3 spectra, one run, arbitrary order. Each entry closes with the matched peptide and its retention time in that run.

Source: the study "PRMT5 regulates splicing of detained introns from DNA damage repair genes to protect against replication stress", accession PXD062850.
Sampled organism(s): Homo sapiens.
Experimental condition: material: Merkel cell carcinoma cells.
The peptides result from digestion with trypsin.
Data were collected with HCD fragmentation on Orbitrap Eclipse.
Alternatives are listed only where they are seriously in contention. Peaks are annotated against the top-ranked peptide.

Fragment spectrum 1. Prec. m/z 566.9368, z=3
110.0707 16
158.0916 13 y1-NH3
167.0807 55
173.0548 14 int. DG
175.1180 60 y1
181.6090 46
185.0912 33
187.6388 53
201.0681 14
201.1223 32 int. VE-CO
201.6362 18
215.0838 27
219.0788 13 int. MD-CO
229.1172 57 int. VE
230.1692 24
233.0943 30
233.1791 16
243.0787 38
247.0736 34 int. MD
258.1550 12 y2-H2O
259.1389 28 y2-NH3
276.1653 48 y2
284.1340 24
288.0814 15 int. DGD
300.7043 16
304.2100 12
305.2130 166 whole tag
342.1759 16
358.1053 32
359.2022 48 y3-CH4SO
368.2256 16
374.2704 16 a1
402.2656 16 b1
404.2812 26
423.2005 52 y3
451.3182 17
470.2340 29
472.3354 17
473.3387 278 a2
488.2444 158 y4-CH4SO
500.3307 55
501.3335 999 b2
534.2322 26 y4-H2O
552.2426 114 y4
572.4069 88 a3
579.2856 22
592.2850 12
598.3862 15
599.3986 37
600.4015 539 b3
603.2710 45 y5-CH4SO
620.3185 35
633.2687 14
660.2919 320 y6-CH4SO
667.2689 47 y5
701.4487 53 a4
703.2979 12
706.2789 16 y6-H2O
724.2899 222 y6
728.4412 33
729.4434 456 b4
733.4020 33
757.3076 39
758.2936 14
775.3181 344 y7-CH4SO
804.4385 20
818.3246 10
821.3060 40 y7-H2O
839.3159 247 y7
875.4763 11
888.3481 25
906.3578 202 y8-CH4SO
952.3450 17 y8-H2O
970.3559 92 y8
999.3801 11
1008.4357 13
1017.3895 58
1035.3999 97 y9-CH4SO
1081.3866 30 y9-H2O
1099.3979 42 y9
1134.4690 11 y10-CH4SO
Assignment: [+304.2071]-PVVEMDGDEM[+15.9949]TR
How sure: very strong
Runners-up: -
RT (min): 12.2

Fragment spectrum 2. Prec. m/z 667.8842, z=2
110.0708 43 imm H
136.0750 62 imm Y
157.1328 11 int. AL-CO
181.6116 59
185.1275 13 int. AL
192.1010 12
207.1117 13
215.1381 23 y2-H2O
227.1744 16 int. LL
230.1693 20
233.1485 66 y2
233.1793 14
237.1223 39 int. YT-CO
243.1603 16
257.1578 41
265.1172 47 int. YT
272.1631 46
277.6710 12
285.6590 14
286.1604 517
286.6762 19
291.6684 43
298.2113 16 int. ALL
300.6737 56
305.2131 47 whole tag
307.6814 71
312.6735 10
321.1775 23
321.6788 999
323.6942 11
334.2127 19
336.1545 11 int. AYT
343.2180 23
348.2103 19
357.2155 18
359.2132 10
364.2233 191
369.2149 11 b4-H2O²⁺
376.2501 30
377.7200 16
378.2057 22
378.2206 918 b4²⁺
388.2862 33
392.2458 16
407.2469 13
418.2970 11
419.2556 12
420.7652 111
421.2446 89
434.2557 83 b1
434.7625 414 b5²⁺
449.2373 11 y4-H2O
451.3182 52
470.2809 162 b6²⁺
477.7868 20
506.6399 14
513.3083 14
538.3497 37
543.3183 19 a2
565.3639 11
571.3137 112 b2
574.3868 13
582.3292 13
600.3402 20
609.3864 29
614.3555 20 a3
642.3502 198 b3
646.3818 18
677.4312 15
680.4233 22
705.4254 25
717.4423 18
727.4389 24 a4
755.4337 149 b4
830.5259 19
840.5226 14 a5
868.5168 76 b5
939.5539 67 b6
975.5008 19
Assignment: [+304.2071]-EHALLAYTL
How sure: very strong
Runners-up: -
RT (min): 43.1

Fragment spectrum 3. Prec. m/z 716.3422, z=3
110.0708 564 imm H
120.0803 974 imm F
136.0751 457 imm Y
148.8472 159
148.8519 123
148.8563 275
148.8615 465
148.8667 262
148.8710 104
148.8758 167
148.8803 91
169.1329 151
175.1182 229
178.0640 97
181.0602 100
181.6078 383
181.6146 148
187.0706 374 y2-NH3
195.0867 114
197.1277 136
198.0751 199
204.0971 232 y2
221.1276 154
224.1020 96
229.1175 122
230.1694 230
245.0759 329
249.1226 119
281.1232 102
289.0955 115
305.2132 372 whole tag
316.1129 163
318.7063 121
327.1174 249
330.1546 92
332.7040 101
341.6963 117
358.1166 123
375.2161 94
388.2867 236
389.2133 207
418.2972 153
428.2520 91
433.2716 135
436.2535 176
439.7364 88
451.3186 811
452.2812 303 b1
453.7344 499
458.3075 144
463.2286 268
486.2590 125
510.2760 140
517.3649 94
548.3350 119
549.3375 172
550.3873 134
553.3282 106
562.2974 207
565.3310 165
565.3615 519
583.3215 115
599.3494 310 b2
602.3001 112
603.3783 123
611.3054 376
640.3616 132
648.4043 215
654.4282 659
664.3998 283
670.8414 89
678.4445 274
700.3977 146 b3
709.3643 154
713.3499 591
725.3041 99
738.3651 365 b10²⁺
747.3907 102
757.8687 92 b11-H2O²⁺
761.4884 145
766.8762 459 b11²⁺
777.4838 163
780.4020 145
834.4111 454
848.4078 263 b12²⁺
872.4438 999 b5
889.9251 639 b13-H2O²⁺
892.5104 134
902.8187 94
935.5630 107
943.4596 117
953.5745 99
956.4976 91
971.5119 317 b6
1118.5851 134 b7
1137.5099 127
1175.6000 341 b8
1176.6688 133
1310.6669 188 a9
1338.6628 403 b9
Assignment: [+304.2071]-FFTGDVFGYHGYTFAN
How sure: very strong
Runners-up: -
RT (min): 75.4